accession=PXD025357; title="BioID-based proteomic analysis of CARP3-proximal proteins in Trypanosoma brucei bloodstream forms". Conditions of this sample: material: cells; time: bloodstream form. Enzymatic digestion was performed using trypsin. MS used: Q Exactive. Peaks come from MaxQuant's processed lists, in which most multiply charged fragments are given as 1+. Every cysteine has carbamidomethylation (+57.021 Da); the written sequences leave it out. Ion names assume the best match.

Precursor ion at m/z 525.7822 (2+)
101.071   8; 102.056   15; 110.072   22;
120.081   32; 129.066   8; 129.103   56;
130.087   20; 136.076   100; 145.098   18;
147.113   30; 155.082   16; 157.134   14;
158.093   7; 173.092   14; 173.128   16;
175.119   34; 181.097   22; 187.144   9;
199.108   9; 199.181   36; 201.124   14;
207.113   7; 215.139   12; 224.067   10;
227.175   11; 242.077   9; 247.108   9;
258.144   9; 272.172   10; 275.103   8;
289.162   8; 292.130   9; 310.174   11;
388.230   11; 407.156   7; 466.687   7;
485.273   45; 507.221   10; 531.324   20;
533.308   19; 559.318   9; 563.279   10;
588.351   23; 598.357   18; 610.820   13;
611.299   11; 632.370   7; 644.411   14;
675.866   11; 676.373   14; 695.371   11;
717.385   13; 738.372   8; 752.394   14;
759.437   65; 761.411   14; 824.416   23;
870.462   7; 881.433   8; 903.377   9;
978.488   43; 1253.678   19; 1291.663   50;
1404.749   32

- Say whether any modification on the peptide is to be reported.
  No modification to report.

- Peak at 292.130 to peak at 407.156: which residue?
  The spacing of 115.026 matches aspartate (D), whose residue mass is 115.027.

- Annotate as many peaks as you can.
  y1 +R = 175.12; y5 = 531.32; y6 +I = 644.41; y7 +D = 759.44; b2 +YQ = 292.13; b3 +D = 407.16; y1-NH3 = 158.09; y8-NH3 = 870.46; b2-NH3 = 275.10; imm. Q = 101.07; imm. Y = 136.08

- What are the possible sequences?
  YQDIALATR
Chance of being right: 98%

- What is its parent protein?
  Neomycin phosphotranferase (Tb427.BES129.1, B3GVE8), residues 218 to 226.

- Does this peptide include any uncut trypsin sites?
  None present.